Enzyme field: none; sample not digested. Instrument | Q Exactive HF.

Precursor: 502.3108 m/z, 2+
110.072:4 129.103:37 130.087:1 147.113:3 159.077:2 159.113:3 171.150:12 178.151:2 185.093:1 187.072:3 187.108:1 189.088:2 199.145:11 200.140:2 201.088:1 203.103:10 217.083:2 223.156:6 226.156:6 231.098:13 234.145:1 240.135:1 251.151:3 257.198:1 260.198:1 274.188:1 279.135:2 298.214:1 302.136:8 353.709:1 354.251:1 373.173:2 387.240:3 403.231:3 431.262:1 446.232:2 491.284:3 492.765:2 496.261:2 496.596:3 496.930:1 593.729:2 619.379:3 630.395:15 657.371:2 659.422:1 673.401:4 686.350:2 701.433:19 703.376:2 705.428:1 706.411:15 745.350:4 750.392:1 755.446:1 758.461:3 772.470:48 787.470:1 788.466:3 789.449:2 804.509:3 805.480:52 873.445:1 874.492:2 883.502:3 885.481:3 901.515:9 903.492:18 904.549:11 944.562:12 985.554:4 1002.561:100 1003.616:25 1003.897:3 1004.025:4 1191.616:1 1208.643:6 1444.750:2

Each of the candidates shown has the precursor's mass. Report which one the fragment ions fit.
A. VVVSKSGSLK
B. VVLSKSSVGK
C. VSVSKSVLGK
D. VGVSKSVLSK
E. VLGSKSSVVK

Answer A: VVVSKSGSLK.

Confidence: 99%
Explained peaks: 147.113 -> y1 +K | 260.198 -> y2 +L | 491.284 -> y5 +SGS | 619.379 -> y6 +K | 706.411 -> y7 +S | 353.709 -> y7++ | 805.480 -> y8 +V | 904.549 -> y9 +V | 199.145 -> b2 +VV | 298.214 -> b3 +V | 129.103 -> y1-H2O | 130.087 -> y1-NH3 | 787.470 -> y8-H2O | 171.150 -> a2 | 1003.616 -> parent